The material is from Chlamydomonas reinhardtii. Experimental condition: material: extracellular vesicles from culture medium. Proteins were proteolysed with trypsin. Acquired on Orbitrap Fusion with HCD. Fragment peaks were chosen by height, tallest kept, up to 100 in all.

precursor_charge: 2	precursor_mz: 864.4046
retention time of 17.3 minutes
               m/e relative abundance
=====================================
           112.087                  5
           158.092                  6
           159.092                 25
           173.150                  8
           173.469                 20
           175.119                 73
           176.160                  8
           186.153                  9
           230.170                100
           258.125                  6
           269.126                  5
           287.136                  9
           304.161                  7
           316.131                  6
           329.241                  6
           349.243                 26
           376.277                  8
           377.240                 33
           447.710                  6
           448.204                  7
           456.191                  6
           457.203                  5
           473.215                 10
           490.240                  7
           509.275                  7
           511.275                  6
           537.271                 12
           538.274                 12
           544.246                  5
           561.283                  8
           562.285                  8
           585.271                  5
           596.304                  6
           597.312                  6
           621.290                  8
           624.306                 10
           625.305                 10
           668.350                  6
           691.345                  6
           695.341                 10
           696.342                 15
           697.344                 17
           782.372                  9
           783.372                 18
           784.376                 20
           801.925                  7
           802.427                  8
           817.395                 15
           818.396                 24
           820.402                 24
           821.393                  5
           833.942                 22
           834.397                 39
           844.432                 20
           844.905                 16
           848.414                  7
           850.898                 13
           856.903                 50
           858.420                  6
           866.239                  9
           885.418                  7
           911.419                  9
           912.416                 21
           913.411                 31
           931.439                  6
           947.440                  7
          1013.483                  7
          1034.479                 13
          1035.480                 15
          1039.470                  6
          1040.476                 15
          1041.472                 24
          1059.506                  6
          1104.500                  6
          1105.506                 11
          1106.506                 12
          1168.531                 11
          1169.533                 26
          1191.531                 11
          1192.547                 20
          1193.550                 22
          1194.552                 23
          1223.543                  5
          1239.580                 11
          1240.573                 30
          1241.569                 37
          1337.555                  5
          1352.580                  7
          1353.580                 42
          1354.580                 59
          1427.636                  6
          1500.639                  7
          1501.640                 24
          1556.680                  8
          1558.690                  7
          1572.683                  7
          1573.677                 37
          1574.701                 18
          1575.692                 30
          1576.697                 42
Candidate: [TMT6plex]-FC[Carbamidomethyl]SASEQQAWER (99%)
Modifications: a TMT 6/10/11-plex tag on the N-terminus and carbamidomethylation on C2 | Elemental formula: C71[13C]4H111N20[15N]O24S | Theoretical neutral mass: 1726.7936 Da | Precursor mass error: +0.6 ppm
Assignments:
175.119	y1+
304.161	y2+
490.240	y3+
561.283	y4+
817.395	y6+
1104.500	y9+
1191.531	y10+
377.240	b1+
537.271	b2+
624.306	b3+
695.341	b4+
782.372	b5+
911.419	b6+
1039.470	b7+
158.092	y1-NH3+
287.136	y2-NH3+
473.215	y3-NH3+
544.246	y4-NH3+
349.243	a1+
509.275	a2+
596.304	a3+
112.087	imm(R-NH3)
159.092	imm(W)
230.170	whole tag